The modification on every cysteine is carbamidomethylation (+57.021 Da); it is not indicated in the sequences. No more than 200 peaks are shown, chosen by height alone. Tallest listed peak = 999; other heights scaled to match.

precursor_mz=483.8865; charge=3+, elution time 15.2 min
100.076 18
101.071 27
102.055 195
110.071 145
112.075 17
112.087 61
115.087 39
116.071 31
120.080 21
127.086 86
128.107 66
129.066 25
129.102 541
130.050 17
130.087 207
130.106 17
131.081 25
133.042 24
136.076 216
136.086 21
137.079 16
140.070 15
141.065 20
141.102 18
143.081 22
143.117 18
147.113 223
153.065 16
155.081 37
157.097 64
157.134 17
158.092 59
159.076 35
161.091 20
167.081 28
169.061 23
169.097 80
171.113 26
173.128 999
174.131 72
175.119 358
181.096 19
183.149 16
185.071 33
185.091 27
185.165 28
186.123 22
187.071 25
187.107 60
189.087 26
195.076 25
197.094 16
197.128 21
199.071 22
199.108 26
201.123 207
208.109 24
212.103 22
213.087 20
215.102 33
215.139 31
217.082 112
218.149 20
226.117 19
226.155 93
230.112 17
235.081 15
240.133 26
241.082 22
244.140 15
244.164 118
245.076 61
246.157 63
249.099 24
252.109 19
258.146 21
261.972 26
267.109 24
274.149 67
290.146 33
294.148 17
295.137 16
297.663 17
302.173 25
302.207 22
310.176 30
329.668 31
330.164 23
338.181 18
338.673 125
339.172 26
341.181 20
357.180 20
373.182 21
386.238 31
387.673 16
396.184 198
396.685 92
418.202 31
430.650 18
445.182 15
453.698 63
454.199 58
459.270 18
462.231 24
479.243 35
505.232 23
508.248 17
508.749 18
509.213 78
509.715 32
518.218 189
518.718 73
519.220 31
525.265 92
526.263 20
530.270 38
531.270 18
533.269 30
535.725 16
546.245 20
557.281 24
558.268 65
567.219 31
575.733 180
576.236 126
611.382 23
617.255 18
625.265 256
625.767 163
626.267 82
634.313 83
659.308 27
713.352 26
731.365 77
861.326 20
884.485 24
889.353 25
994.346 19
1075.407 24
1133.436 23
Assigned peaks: 175.119 -> y1, 290.146 -> y2, 274.149 -> y4++, 338.673 -> y5++, 396.184 -> y6++, 453.698 -> y7++, 518.218 -> y8++, 575.733 -> y9++, 625.265 -> y10++, 201.123 -> b2, 158.092 -> y1-NH3, 530.270 -> y4-NH3, 659.308 -> y5-NH3, 329.668 -> y5-H2O++, 387.673 -> y6-NH3++, 889.353 -> y7-NH3, 445.182 -> y7-NH3++, 509.213 -> y8-H2O++, 1133.436 -> y9-NH3, 567.219 -> y9-NH3++, 173.128 -> a2, 187.107 -> int(VD-CO), 215.102 -> int(VD), 217.082 -> int(DE-CO), 245.076 -> int(DE), 373.182 -> int(TRD), 102.055 -> imm. E, 112.087 -> imm. R-NH3, 174.131 -> a2 isotope, 339.172 -> y5++ isotope, 396.685 -> y6++ isotope, 454.199 -> y7++ isotope, 509.715 -> y8-H2O++ isotope, 518.718 -> y8++ isotope, 519.220 -> y8++ 2nd isotope, 531.270 -> y4-NH3 isotope, 576.236 -> y9++ isotope, 625.767 -> y10++ isotope, 626.267 -> y10++ 2nd isotope
Leading candidate: SLVDEDDETRDR
ID confidence: high
Modifications: none
Theoretical neutral mass: 1448.6379 Da
Bond coverage: 9 of 11
Taxon: Phaeodactylum tricornutum

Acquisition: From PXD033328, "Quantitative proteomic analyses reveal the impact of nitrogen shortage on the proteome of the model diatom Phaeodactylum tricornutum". Sample species: Phaeodactylum tricornutum. Sample details: strain: Pt1 CCMP2561; material: cells; time: 7 days. Proteolysis was carried out with trypsin. Instrument and fragmentation method: Q Exactive HF, HCD.